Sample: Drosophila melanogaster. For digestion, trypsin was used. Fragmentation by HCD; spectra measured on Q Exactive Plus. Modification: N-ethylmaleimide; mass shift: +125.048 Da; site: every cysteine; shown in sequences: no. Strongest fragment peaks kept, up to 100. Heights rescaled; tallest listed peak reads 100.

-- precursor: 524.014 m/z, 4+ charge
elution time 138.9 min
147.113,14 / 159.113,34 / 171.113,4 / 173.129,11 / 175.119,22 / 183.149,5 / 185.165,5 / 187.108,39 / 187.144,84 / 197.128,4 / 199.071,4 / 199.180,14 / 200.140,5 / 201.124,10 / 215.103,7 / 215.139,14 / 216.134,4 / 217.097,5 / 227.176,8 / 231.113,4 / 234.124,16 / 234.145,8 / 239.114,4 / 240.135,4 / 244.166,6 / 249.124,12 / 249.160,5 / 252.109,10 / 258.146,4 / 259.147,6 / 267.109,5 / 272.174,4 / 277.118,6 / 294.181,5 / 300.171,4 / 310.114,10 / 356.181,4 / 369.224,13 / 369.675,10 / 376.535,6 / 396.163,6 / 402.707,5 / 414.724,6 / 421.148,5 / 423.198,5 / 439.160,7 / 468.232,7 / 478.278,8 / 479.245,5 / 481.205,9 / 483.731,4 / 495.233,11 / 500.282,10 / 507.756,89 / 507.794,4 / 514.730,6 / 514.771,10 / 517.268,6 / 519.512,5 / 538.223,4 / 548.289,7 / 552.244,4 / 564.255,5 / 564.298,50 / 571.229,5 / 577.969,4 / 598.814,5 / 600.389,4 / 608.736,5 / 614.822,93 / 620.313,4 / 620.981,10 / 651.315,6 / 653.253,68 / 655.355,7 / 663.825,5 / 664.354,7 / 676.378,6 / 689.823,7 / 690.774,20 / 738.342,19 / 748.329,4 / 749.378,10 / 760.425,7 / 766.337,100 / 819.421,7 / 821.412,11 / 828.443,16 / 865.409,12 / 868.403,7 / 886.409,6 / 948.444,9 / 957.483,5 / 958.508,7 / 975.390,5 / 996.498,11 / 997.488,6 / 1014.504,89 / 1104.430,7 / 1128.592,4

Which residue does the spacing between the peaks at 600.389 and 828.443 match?
The residue matching the gap of 228.054 is cysteine (C) with N-ethylmaleimide, residue mass 228.057.

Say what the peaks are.
147.113 [y1 +K], 234.145 [y2 +S], 600.389 [y5 +RPL], 828.443 [y6 +C], 414.724 [y6^2+], 957.483 [y7 +E], 479.245 [y7^2+], 1014.504 [y8 +G], 507.756 [y8^2+], 564.298 [y9^2+ +I], 376.535 [y9^3+], 614.822 [y10^2+ +T], 664.354 [y11^2+ +V], 215.103 [b2 +DV], 481.205 [b4 +EH], 538.223 [b5 +G], 653.253 [b6 +D], 766.337 [b7 +I], 865.409 [b8 +V], 483.731 [b9^2+ +T], 216.134 [y2-H2O], 996.498 [y8-H2O], 655.355 [y11-H2O^2+], 748.329 [b7-H2O], 948.444 [b9-H2O], 187.108 [a2], 738.342 [a7], 519.512 [p-H2O^4+], 171.113 [int IG], 173.129 [int VT-CO], 187.144 [int TI-CO], 197.128 [int TI-H2O], 201.124 [int VT], 215.139 [int TI], 239.114 [int EH-CO], 267.109 [int EH], 310.114 [int HGD], 423.198 [int VEHG], 439.160 [int EHGD], 571.229 [int GECR]

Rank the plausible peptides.
- DVEHGDIVTIGECRPLSK (99%)